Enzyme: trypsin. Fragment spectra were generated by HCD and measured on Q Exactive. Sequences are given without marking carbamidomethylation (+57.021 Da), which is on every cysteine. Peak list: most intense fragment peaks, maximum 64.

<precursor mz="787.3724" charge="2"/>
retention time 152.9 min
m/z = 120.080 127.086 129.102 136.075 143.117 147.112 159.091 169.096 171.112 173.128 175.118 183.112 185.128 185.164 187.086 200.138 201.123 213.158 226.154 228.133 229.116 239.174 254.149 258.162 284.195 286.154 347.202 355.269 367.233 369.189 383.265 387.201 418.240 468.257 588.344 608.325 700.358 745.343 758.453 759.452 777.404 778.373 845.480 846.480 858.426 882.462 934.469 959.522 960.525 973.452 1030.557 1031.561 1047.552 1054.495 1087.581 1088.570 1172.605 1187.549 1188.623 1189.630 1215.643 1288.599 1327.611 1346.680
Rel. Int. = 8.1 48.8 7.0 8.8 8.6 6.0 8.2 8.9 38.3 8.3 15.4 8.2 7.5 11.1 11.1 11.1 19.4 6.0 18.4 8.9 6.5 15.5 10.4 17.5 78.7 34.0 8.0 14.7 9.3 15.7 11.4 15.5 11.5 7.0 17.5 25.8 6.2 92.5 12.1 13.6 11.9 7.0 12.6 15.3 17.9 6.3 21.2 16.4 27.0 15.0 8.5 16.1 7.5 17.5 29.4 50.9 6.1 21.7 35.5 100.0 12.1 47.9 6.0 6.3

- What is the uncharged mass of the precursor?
  Taking the proton mass 1.00728 off the m/z and then multiplying by 2 gives 1572.730 Da.

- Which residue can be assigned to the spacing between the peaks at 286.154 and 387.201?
  gap=101.047; residue=threonine (T); residue mass=101.048

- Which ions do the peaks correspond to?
  745.34 [y6+]; 1288.60 [y11+]; 286.15 [b2+]; 1187.55 [y10+]; 858.43 [y7+]; 258.16 [a2+]; 369.19 [b3-H2O+]; 387.20 [b3+]; 175.12 [y1+]; 973.45 [y8+]; 159.09 [W immonium]; 468.26 [b4-H2O+]; 778.37 [p-H2O++]

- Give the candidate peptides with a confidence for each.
  1) VWTVDDIPSQEER, 0.90
Likely also present: VALVTGANSGLGLATAR [z=2] - 171.11 [b2+]; 284.20 [b3+]; 347.20 [y3+]; 383.27 [b4+]; 418.24 [y4+]; 588.34 [y6+]; 758.45 [y8+]; 845.48 [y9+]; 959.52 [y10+]; 1030.56 [y11+]; 1087.58 [y12+]; 1188.62 [y13+]